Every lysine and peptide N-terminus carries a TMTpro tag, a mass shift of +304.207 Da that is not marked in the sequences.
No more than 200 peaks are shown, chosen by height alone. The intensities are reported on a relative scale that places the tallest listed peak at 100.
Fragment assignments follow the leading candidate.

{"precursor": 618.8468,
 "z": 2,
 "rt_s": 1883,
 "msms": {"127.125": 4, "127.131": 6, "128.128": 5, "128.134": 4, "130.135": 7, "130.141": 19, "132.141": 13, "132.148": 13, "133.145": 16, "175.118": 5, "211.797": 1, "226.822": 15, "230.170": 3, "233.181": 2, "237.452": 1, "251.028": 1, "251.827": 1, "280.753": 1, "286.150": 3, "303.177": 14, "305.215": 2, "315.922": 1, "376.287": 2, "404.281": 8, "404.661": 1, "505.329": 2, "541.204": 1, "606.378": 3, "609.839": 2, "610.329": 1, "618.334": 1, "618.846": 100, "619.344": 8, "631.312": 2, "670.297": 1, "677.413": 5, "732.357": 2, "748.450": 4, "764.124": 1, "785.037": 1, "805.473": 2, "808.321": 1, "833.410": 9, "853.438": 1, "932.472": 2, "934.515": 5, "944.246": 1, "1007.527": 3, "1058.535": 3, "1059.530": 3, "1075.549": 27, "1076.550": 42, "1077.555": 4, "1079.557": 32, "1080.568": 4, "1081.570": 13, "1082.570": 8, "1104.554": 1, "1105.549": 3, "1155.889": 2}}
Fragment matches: 175.118 [y1 +R], 303.177 [y2 +Q], 631.312 [y6], 732.357 [y7 +T], 833.410 [y8 +T], 404.281 [b1 +V], 505.329 [b2 +T], 606.378 [b3 +T], 677.413 [b4 +A], 748.450 [b5 +A], 805.473 [b6 +G], 934.515 [b7 +E], 286.150 [y2-NH3], 376.287 [a1], 609.839 [p-H2O^2], 610.329 [p-NH3^2], 618.846 [p^2], 305.215 [cleaved tag], 127.125 [tag reporter], 127.131 [tag reporter], 128.128 [tag reporter], 128.134 [tag reporter], 130.135 [tag reporter], 130.141 [tag reporter], 132.141 [tag reporter], 132.148 [tag reporter], 133.145 [tag reporter], 619.344 [p^2 isotope]
Top hit: VTTAAGEQR, firm
Chemical formula: C45[13C]7H90N14[15N]2O18; Calculated mass: 1235.6795 Da; Precursor error: -0.3 ppm; Cleavages seen: 8 of 8; From protein: Outer membrane protein beta-barrel domain-containing protein (Bd3168, Q6MII9); Residues: 226-234; Neutral mass: 1235.679 Da; Residues whose order the peaks leave open: none

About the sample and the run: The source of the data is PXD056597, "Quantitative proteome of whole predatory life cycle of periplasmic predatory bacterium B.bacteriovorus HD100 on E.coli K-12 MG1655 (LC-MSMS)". Material from Bdellovibrio bacteriovorus HD100 was analysed. Conditions of this sample: strain: HD100 and K-12 MG1655; material: cell pellet; genotype: wild type; medium: Ca/HEPES buffer. The peptides result from digestion with trypsin. Acquisition was done on Orbitrap Fusion Lumos.